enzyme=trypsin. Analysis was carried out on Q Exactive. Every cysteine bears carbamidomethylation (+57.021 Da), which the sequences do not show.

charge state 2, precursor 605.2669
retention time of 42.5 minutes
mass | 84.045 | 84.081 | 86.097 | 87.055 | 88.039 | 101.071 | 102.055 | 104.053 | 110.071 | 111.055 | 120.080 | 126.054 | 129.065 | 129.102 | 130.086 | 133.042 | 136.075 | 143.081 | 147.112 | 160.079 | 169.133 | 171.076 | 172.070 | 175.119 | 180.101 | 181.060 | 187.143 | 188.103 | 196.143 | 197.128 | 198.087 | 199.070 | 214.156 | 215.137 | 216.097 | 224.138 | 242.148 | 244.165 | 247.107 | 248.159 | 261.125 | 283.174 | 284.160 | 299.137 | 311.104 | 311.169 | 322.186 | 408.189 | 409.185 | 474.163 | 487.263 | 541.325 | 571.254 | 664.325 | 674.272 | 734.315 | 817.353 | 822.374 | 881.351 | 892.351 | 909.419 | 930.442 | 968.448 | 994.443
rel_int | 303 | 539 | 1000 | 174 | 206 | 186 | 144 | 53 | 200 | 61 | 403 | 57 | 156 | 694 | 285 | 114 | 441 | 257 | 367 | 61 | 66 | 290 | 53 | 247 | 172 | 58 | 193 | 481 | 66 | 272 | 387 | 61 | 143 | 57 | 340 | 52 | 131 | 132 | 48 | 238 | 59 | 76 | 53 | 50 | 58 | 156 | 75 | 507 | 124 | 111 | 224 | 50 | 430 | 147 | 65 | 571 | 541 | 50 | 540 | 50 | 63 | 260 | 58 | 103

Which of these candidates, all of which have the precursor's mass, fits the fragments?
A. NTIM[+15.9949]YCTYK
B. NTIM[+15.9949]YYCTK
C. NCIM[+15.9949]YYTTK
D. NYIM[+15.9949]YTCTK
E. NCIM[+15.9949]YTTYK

Choice B, NTIM[+15.9949]YYCTK.

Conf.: 99%
Peak identities:
- y1, 147.11
- y2, 248.16
- y3, 408.19
- y4, 571.25
- y5, 734.32
- y6, 881.35
- y7, 994.44
- b2, 216.10
- y1-H2O, 129.10
- y1-NH3, 130.09
- y6-CH4SO, 817.35
- y7-CH4SO, 930.44
- b2-H2O, 198.09
- b2-NH3, 199.07
- b3-H2O, 311.17
- a1, 87.06
- a2, 188.10
- internal TI-CO, 187.14
- internal TI-H2O, 197.13
- internal TI, 215.14
- internal IM[+15.9949], 261.13
- internal M[+15.9949]Y, 311.10
- K-NH3 immonium, 84.08
- L/I immonium, 86.10
- M immonium, 104.05
- C(cam) immonium, 133.04
- Y immonium, 136.08